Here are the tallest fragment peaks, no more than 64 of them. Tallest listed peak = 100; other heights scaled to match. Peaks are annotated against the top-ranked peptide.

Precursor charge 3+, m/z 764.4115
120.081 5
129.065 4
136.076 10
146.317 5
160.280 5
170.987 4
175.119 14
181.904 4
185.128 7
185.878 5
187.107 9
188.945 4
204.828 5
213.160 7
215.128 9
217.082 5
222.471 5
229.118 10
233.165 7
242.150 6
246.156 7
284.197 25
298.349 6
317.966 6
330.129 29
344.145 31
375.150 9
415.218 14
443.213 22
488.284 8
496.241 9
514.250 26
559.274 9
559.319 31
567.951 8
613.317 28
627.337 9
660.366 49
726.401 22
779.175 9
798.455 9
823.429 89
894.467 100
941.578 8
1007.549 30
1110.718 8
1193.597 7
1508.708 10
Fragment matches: {"y1": 175.119, "y2": 246.156, "y4": 488.284, "y5": 559.319, "y6": 660.366, "y7": 823.429, "y8": 894.467, "y9": 1007.549, "b2": 229.118, "b3": 344.145, "b4": 443.213, "b6": 627.337, "b7": 726.401, "a4": 415.218, "int(IA)": 185.128, "int(VI)": 213.160, "int(TD)": 217.082, "int(VIA)": 284.197, "int(DDV)": 330.129, "int(ASTD)": 375.150, "imm(Y)": 136.076}
Leading candidate: IDDVIAVIASTDAIAYTAELAR
Probability correct: 95%
Molecular formula: C101H167N25O35
Calculated monoisotopic mass: 2290.2056 Da
Precursor error: +3.1 ppm
Matched intensity: 71%
From protein: Octaprenyl diphosphate synthase (THSYN_24335, A0A2K8UDV0)
Residues: 267-288
Observed mass: 2290.213 Da

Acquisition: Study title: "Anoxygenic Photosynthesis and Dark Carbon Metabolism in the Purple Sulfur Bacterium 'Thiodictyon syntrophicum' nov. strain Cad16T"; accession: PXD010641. This one is from Candidatus Thiodictyon syntrophicum str. Cad16. Purple sulfur bacterium str. Cad16T cultures were incubated in dialysis bags in the Lake Cadagno chemocline for three months. Samples were taken during day (light) and night (dark) to compare the proteome by label-free quantitative proteomics. The sample: strain: Cad16T; genome: GCA_002813775.1; material: cells from in situ dialysis bag culture; medium: autotrophic Pfennig's medium II; setting: Lake Cadagno chemocline, in situ. For digestion, trypsin was used. Fragmentation by HCD; spectra measured on Q Exactive.